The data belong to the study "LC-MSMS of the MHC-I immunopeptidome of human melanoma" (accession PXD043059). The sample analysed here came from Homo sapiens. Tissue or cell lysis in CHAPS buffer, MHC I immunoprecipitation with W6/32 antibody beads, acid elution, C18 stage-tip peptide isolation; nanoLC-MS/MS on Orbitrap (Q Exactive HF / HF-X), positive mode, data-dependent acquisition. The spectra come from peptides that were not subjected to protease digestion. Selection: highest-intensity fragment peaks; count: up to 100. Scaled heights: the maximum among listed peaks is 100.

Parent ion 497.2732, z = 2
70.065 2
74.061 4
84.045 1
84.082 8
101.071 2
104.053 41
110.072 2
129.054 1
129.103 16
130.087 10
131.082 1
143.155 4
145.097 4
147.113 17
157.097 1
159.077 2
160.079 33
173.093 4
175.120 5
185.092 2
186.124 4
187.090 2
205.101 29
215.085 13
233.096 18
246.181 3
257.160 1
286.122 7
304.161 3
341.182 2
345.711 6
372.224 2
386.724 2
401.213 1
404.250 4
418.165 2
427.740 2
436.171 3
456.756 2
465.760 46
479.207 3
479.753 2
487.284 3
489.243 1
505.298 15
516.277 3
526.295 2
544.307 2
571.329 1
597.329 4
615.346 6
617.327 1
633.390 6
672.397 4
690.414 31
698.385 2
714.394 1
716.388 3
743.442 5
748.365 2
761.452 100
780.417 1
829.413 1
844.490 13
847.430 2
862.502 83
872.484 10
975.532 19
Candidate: MTAGKTGTVK, probability 0.99
Modifications: none
Calculated mass: 992.5325 Da
Mass error: -0.6 ppm
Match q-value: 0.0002
Taxon: Homo sapiens
Precursor neutral mass: 992.532 Da
Matched peaks: 74.061 = Imm-T, 84.082 = Imm-K-NH3, 104.053 = Imm-M, 129.103 = y1-H2O, 130.087 = y1-NH3, 131.082 = internal TG-CO, 145.097 = internal TA-CO, 147.113 = y1, 159.077 = internal TG, 173.093 = internal TA, 186.124 = internal GK, 205.101 = a2, 215.085 = b2-H2O, 233.096 = b2, 246.181 = y2, 257.160 = internal AGK, 286.122 = b3-H2O, 345.711 = y7^2, 372.224 = y8-H2O^2, 404.250 = y4, 487.284 = y5-H2O, 489.243 = b5, 505.298 = y5, 633.390 = y6, 672.397 = y7-H2O, 690.414 = y7, 743.442 = y8-H2O, 748.365 = b8, 761.452 = y8, 844.490 = y9-H2O, 847.430 = b9, 862.502 = y9